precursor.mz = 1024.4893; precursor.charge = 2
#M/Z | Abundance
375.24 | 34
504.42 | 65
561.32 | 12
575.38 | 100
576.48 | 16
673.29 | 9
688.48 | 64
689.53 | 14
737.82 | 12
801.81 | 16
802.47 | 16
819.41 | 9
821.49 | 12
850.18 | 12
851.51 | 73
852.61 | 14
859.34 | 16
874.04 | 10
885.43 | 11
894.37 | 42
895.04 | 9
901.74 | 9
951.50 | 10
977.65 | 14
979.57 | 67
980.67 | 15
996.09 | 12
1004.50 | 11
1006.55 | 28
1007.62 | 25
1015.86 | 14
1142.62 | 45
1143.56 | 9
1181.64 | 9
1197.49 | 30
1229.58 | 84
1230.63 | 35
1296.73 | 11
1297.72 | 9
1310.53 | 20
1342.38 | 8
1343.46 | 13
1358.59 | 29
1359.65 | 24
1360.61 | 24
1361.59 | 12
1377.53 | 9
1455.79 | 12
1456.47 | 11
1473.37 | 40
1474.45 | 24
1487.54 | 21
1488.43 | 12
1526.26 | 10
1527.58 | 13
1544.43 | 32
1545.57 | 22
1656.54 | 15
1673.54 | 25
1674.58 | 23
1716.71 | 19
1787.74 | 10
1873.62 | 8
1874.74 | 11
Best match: FIANDEESYQYLAESIR [confident]
Error: +5.2 ppm
Matched intensity: 76%
Backbone bonds with an ion: 13 of 16
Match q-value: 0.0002
Order taken from the database: F1-I2, S15-R17
Annotated peaks: y3 at 375.24; y4 at 504.42; b5 at 561.32; y5 at 575.38; y5 isotope at 576.48; b6-NH3 at 673.29; y6 at 688.48; y6 isotope at 689.53; y13^2+ at 801.81; b7 at 819.41; y7 at 851.51; y7 isotope at 852.61; y15^2+ at 894.37; y8 at 979.57; y8 isotope at 980.67; y9 at 1142.62; y9 isotope at 1143.56; b10 at 1197.49; y10 at 1229.58; y10 isotope at 1230.63; b11-NH3 at 1343.46; y11 at 1358.59; y11 isotope at 1359.65; b11 at 1360.61; b11 isotope at 1361.59; b12-NH3 at 1456.47; b12 at 1473.37; b12 isotope at 1474.45; y12 at 1487.54; y12 isotope at 1488.43; b13-NH3 at 1527.58; b13 at 1544.43; b13 isotope at 1545.57; b14 at 1673.54; b14 isotope at 1674.58; y14 at 1716.71; y15 at 1787.74

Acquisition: The study covers Bathymodiolus thermophilus and Bathymodiolus azoricus. Recorded for this sample: material: gill tissue. The digest was prepared with trypsin. Fragment m/z values are accurate only to about 0.5.